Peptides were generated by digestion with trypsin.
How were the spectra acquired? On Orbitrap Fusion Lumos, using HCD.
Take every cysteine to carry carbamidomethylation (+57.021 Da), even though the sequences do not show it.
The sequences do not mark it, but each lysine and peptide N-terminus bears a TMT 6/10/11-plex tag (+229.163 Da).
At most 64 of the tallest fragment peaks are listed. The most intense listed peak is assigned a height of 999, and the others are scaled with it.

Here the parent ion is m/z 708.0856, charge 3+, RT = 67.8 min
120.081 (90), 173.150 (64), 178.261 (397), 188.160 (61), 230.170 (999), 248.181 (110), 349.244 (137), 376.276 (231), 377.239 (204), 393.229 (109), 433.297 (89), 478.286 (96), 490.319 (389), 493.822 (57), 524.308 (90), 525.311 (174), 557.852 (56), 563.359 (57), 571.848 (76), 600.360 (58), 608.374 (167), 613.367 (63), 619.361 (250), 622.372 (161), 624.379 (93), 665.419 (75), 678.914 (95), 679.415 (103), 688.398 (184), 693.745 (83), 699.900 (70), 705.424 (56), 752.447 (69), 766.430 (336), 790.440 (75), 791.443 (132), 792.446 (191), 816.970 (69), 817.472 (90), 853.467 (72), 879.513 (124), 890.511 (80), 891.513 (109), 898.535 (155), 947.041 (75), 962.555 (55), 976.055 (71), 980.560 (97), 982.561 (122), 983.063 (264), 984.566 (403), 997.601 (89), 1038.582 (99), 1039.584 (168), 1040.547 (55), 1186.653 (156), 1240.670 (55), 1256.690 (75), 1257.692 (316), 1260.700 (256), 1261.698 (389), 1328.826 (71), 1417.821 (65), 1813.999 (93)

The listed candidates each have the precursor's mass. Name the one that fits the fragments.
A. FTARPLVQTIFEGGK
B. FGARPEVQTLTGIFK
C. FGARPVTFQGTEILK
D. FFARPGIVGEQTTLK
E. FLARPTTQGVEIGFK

Option A. Matched b and y ion counts: 16 for A, 2 for B, 2 for C, 3 for D and 4 for E.

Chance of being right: 0.99
Identified fragments: 376.276 = y1; 433.297 = y2; 490.319 = y3; 619.361 = y4; 766.430 = y5; 879.513 = y6; 980.560 = y7; 1417.821 = y11; 525.311 = y12+++; 377.239 = b1; 478.286 = b2; 705.424 = b4; 571.848 = b8++; 622.372 = b9++; 678.914 = b10++; 752.447 = b11++; 816.970 = b12++; 962.555 = y7-H2O; 688.398 = b4-NH3; 393.229 = b5-NH3++; 898.535 = b6-NH3; 997.601 = b7-NH3; 613.367 = b9-H2O++; 349.244 = a1; 120.081 = F immonium; 230.170 = tag ion; 679.415 = b10++ iso1; 817.472 = b12++ iso1